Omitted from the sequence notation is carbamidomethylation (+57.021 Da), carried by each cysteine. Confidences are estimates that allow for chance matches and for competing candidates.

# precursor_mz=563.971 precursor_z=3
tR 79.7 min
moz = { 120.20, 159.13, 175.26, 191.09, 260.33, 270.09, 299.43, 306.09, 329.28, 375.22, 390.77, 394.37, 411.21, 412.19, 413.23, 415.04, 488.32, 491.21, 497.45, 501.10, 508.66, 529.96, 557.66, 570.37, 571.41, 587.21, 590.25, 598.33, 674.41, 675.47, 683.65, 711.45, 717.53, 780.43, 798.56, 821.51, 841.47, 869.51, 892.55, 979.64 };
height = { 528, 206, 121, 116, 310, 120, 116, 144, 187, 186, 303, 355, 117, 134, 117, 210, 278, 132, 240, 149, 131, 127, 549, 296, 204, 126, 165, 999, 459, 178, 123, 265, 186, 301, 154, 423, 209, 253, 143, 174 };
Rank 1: RPTDAGLSAFWLDIK
Probability: 99%
Calculated mass: 1688.8886 Da
Intensity explained: 58%
Bonds covered: 8 of 14
What each peak is: 598.33 is b6 | 120.20 is imm F | 674.41 is y5 | 821.51 is y6 | 260.33 is y2 | 390.77 is b8-H2O 2+ | 780.43 is b8-H2O | 570.37 is a6 | 488.32 is y4 | 711.45 is b7 | 869.51 is b9 | 159.13 is imm W | 375.22 is y3 | 675.47 is y5 isotope | 979.64 is y8 | 798.56 is b8 | 892.55 is y7 | 411.21 is y6 2+

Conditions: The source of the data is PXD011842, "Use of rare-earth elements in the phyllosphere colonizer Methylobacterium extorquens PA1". Sampled organism(s): Methylorubrum extorquens PA1. Sample details: strain: PA1; material: bacterial cells; setting: in planta (Arabidopsis thaliana phyllosphere). Digestion was done with trypsin. Run on Orbitrap Fusion, fragmented with HCD. Expect fragment mass errors of up to 0.5 m/z.